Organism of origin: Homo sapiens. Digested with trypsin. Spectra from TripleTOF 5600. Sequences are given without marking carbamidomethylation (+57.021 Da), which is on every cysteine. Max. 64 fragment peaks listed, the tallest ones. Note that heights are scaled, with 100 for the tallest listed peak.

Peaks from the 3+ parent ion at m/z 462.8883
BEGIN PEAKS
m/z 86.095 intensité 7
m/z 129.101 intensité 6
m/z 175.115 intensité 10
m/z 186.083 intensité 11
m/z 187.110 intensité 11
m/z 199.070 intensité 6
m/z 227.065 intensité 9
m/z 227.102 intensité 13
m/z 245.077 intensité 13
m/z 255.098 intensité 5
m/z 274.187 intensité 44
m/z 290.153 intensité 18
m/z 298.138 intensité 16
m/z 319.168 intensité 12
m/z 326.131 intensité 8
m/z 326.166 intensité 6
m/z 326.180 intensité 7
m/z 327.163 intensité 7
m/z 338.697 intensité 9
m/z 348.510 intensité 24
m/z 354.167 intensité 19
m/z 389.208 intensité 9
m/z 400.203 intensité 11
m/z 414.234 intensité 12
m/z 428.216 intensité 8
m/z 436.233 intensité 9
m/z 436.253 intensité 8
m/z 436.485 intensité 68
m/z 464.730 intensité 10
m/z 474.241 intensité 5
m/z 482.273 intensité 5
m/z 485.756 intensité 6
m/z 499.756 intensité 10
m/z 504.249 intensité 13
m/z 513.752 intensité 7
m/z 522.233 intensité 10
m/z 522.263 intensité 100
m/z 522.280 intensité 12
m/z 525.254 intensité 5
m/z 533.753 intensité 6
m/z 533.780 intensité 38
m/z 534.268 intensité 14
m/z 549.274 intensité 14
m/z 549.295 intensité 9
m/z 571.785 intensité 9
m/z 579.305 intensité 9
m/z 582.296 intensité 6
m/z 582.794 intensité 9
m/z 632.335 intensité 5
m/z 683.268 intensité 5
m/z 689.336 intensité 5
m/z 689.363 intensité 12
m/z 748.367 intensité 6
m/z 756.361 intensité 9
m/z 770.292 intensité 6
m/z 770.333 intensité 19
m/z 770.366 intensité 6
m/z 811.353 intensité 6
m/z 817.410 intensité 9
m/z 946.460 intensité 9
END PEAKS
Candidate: EDVPEQGKDDVR - confident, 99%
Share of listed intensity explained: 37%
Source protein: Putative E3 ubiquitin-protein ligase UBR7 (UBR7, Q8N806)
Residues: 238-249
Precursor neutral mass: 1385.643 Da
Ion assignments: y2 = 274.187, y3 = 389.208, y4 = 504.249, y5 = 632.335, y6 = 689.363, y7 = 817.410, y8 = 946.460, y9(2+) = 522.263, y9(3+) = 348.510, y10(2+) = 571.785, b2 = 245.077, y7-H2O(2+) = 400.203, y8-H2O(2+) = 464.730, y9-NH3(2+) = 513.752, b2-H2O = 227.065, b3-H2O = 326.131